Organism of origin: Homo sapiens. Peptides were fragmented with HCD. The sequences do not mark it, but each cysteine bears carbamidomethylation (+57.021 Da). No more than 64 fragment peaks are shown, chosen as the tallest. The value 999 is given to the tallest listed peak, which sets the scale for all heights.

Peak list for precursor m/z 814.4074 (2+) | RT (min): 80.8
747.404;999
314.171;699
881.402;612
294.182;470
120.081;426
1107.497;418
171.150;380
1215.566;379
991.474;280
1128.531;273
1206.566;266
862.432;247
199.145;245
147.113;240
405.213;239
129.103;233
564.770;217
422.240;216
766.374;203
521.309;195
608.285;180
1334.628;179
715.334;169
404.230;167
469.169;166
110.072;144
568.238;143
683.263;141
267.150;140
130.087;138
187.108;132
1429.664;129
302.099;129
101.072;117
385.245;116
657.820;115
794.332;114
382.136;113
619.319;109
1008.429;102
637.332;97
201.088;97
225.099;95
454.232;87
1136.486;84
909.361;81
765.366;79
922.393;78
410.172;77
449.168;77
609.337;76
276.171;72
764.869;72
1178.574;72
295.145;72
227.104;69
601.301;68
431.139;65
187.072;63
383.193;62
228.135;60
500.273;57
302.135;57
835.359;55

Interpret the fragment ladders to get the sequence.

In neutral form, the 2+ precursor at m/z 814.4074 has a mass of 1626.800 Da.

With water plus a proton (19.018) as the starting point, the y ladder from the C-terminus reads:
y1 147.113: +128.095 = K
y2 294.182: +147.069 = F
y3 422.240: +128.058 = Q
y4 521.309: +99.069 = V
y6 747.404: +226.095 = a mass that would fit E + P
y7 862.432: +115.028 = D
y8 991.474: +129.042 = E
y9 1128.531: +137.057 = H
y10 1215.566: +87.035 = S
y12 1429.664: +214.098 = a mass that would fit D + V
What is left from the last y ion to MH+: 198.14 = tentatively V + V

b series from the N-terminal end, starting value H+ (1.007):
b2 199.145: +198.138 = tentatively V + V
b3 314.171: +115.026 = D
b5 500.273: +186.102 = a mass that would fit S + V
b6 637.332: +137.059 = H
b7 766.374: +129.042 = E
b8 881.402: +115.028 = D
b10 1107.497: +226.095 = a mass that would fit E + P
b11 1206.566: +99.069 = V
b12 1334.628: +128.062 = Q
Delta (MH+ - H2O - last b): 275.17 = a mass that would fit F + K

b 314.171 plus y 1215.566 differs from the neutral mass plus two protons by 99.08 = V

These steps get as far as (198.138 Da)DVSHED(226.095 Da)VQFK, leaving the gaps open.

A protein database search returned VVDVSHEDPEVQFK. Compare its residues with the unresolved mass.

198.138 Da is VV, whose residues add up to 198.137.
226.095 Da is PE, whose residues add up to 226.095.
The peptide's calculated mass is 1626.789 Da.

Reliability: 99%
Annotation: 101.07 imm. Q, 110.07 imm. H, 120.08 imm. F, 129.10 y1-18, 130.09 y1-17, 147.11 y1, 171.15 a2, 187.11 internal VS, 199.15 b2, 225.10 internal SH, 227.10 internal PE, 228.14 internal VQ, 276.17 y2-18, 294.18 y2, 302.14 internal DVS, 314.17 b3, 382.14 internal HED, 404.23 y3-18, 405.21 y3-17, 422.24 y3, 454.23 internal PEVQ, 469.17 internal SHED, 500.27 b5, 521.31 y4, 564.77 y9^2, 601.30 internal PEVQF, 608.29 y10^2, 609.34 a6, 619.32 b6-18, 637.33 b6, 657.82 y11^2, 715.33 y12^2, 747.40 y6, 764.87 y13^2, 765.37 y13^2+i, 766.37 b7, 862.43 y7, 881.40 b8, 991.47 y8, 1107.50 b10, 1128.53 y9, 1178.57 a11, 1206.57 b11, 1215.57 y10, 1334.63 b12, 1429.66 y12